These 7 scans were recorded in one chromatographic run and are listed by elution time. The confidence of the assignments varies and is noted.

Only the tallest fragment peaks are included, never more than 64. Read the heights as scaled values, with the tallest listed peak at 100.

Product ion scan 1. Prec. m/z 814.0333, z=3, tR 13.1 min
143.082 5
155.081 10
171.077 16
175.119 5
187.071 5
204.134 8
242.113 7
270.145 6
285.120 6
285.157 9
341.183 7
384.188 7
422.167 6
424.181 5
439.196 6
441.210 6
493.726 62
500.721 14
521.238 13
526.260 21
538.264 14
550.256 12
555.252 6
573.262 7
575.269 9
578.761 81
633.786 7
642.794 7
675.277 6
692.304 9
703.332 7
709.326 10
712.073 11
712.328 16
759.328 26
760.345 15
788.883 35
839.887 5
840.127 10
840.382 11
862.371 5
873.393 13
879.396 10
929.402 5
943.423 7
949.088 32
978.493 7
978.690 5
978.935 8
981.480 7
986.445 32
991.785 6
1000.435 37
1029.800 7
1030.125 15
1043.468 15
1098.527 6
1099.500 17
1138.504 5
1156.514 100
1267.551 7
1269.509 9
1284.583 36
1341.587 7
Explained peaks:
- y(2) +GK, 204.13
- y(7), 703.33
- y(8) +G, 760.35
- y(9) +P(+15.99), 873.39
- y(10) +P(+15.99), 986.45
- y(10)++, 493.73
- y(11) +G, 1043.47
- y(14) +GQP(+15.99), 1341.59
- b(2) +GE, 187.07
- b(6), 573.26
- b(8) +GE, 759.33
- b(10) +P(+15.99)G, 929.40
- b(11) +A, 1000.44
- b(11)++, 500.72
- b(12) +V, 1099.50
- b(12)++, 550.26
- b(13) +G, 1156.51
- b(13)++, 578.76
- b(14) +Q, 1284.58
- b(14)++, 642.79
- y(15)-NH3++, 712.33
- b(6)-H2O, 555.25
- b(13)-H2O, 1138.50
- b(14)-NH3, 1267.55
- b(14)-H2O++, 633.79
- int. P(+15.99)G-CO, 143.08
- int. GP, 155.08
- int. P(+15.99)G, 171.08
- int. QP(+15.99), 242.11
- int. VGQ, 285.16
- int. P(+15.99)GAV, 341.18
- int. P(+15.99)GAVGQ, 526.26
Peptide candidates:
* GESGNKGEP(+15.99)GAVGQP(+15.99)GP(+15.99)P(+15.99)GPSGEEGK (more likely than not)

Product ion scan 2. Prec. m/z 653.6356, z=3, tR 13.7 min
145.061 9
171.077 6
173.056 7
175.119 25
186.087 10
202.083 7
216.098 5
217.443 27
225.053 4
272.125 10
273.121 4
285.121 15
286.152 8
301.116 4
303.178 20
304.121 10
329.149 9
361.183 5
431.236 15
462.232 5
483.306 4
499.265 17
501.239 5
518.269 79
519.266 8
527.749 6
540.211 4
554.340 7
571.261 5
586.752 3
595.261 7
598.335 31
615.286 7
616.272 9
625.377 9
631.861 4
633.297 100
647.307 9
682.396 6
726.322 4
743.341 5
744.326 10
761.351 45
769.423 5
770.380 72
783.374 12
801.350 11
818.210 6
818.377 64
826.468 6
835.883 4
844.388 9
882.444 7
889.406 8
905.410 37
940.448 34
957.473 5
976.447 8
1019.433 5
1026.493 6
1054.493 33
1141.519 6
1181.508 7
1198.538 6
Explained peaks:
- y(1) +R, 175.12
- y(2) +Q, 303.18
- y(3) +Q, 431.24
- y(4) +S, 518.27
- y(5) +D, 633.30
- y(6) +Q, 761.35
- y(7) +G, 818.38
- y(8) +S, 905.41
- y(11)++ +P(+15.99)GN, 595.26
- y(16)++, 844.39
- b(2) +GD, 173.06
- b(3) +V, 272.13
- b(4) +G, 329.15
- b(6) +IR, 598.34
- b(8) +GD, 770.38
- b(10) +P(+15.99)G, 940.45
- b(11) +N, 1054.49
- b(11)++, 527.75
- b(12) +S, 1141.52
- b(12)++, 571.26
- b(13) +G, 1198.54
- y(2)-NH3, 286.15
- y(4)-NH3, 501.24
- y(5)-H2O, 615.29
- y(5)-NH3, 616.27
- y(6)-H2O, 743.34
- y(6)-NH3, 744.33
- y(7)-NH3, 801.35
- y(11)-NH3++, 586.75
- y(16)-NH3++, 835.88
- b(13)-NH3, 1181.51
- a(2), 145.06
- a(11), 1026.49
- int. P(+15.99)G, 171.08
- int. GQ, 186.09
- int. NS, 202.08
- int. SQ, 216.10
- int. SGQ, 273.12
- int. P(+15.99)GN, 285.12
- int. GQD, 301.12
Peptide candidates:
* GDVGIRGDP(+15.99)GNSGQDSQQR (more likely than not)

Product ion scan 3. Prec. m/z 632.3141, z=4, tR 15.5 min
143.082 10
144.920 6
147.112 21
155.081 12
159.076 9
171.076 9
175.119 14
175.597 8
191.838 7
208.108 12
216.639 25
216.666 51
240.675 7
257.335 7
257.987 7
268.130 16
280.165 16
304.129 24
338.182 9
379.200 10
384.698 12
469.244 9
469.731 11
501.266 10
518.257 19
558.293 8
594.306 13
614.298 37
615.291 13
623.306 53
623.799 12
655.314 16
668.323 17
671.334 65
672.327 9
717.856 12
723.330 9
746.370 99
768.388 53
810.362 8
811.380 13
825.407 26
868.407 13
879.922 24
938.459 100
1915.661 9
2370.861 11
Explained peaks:
- y(1) +K, 147.11
- y(5), 501.27
- y(6) +G, 558.29
- y(7) +P(+15.99), 671.33
- y(8) +P, 768.39
- y(8)++, 384.70
- y(9) +G, 825.41
- y(10) +P(+15.99), 938.46
- y(10)++, 469.73
- y(11)++ +P, 518.26
- b(2) +GP, 155.08
- b(7), 655.31
- b(14)++, 668.32
- b(15)++ +V, 717.86
- b(16)++ +G, 746.37
- b(19)++ +PP(+15.99)G, 879.92
- b(4)-H2O++, 175.60
- int. P(+15.99)G-CO, 143.08
- int. TG, 159.08
- int. P(+15.99)G, 171.08
- int. GPP(+15.99), 268.13
Peptide candidates:
* GPRGETGPAGRP(+15.99)GEVGPP(+15.99)GPP(+15.99)GPAGEK (less likely)

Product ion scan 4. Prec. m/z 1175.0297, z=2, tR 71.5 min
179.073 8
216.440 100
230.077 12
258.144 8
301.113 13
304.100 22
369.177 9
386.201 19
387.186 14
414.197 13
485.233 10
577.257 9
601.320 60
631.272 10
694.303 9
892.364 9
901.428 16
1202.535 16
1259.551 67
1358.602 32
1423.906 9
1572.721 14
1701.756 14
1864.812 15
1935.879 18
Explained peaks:
- y(5), 601.32
- y(7) +WN, 901.43
- y(10) +GED, 1202.54
- y(11) +G, 1259.55
- y(12) +V, 1358.60
- y(14) +DV, 1572.72
- y(15) +E, 1701.76
- y(16) +Y, 1864.81
- y(17) +A, 1935.88
- b(3) +AN(+0.98)N, 301.11
- b(4) +I, 414.20
- b(5) +A, 485.23
- b(8) +YED, 892.36
- y(2)-H2O, 258.14
- y(3)-H2O, 387.19
- b(6)-NH3, 631.27
- a(4), 386.20
- int. N(+0.98)N, 230.08
Peptide candidates:
* AN(+0.98)NIAYEDVVGGEDWNPVEEK (more likely than not)
* ANN(+0.98)IAYEDVVGGEDWNPVEEK (less likely)
The fragments leave the site open.

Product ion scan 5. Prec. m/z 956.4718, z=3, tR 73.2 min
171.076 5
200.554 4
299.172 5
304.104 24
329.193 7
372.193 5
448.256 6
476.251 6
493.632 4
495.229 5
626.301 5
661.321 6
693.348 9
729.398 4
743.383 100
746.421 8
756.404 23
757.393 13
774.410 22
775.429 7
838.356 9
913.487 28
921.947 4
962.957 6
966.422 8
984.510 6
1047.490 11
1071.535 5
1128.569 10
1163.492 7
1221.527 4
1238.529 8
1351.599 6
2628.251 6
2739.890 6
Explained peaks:
- y(3) +GPR, 329.19
- y(7), 743.38
- y(7)++, 372.19
- y(9) +GI, 913.49
- y(10) +A, 984.51
- y(11) +S, 1071.54
- y(12) +G, 1128.57
- y(14)++ +EQ, 693.35
- y(22)++, 1047.49
- b(5), 476.25
- b(7) +QG, 661.32
- b(8) +L, 774.41
- b(8)-H2O, 756.40
- b(8)-NH3, 757.39
- a(5), 448.26
- int. P(+15.99)G, 171.08
Peptide candidates:
* GFTGLQGLP(+15.99)GP(+15.99)P(+15.99)GPTGEQGSAGIP(+15.99)GPFGPR (less likely)
* GFTGLQGLP(+15.99)GPP(+15.99)GP(+15.99)TGEQGSAGIP(+15.99)GPFGPR (less likely)
The fragments leave the site open.

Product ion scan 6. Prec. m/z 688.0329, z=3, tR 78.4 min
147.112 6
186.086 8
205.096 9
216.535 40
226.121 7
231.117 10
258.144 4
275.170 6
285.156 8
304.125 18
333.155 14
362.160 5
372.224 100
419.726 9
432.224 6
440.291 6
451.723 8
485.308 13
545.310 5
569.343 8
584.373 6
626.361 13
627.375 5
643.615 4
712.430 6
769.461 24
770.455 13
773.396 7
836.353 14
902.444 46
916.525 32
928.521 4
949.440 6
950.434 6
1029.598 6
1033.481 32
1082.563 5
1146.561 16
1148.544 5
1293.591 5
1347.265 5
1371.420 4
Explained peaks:
- y(1) +K, 147.11
- y(3) +GA, 275.17
- y(4) +P, 372.22
- y(5) +I, 485.31
- y(6) +V, 584.37
- y(7) +Q, 712.43
- y(8) +G, 769.46
- y(9) +F, 916.53
- y(10) +I, 1029.60
- b(3) +(+57.02)-RLL, 440.29
- b(4) +E, 569.34
- b(5) +G, 626.36
- b(6) +M(+15.99), 773.40
- b(7) +E, 902.44
- b(7)++, 451.72
- b(8) +M, 1033.48
- b(9) +I, 1146.56
- y(3)-NH3, 258.14
- b(9)-CH4SO, 1082.56
- int. GQ, 186.09
- int. FG, 205.10
- int. GQV, 285.16
- int. FGQ, 333.16
- int. FGQV, 432.22
Peptide candidates:
* (+57.02)-RLLEGM(+15.99)EMIFGQVIPGAK (more likely than not)

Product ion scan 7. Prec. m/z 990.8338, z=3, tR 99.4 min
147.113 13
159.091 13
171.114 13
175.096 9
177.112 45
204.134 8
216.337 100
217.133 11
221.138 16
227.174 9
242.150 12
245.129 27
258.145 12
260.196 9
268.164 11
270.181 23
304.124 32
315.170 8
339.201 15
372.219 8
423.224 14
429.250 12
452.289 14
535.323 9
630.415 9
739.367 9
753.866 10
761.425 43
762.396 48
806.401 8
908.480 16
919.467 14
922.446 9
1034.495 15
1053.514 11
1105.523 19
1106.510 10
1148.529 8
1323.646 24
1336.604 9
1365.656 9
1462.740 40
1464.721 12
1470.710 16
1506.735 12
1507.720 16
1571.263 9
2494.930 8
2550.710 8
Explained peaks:
- y(1) +K, 147.11
- y(2) +G, 204.13
- y(8), 806.40
- y(9) +L, 919.47
- y(10) +D, 1034.50
- y(11) +A, 1105.52
- y(14) +PFL, 1462.74
- b(15), 1506.74
- b(15)++, 753.87
Peptide candidates:
* ETHPGPFPPTFGAVAPFLADLDTTDGLGK via the M+2 peak (highly likely)
Intensity explained: 17%; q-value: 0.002

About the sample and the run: Sample from Bos taurus. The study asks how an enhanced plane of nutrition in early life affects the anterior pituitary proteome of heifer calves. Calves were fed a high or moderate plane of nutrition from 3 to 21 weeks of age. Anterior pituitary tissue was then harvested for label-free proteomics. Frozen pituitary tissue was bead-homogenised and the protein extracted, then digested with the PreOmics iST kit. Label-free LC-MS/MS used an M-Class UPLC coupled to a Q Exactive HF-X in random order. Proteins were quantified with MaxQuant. Proteolysis was carried out with trypsin. Note that fragmentation was by HCD.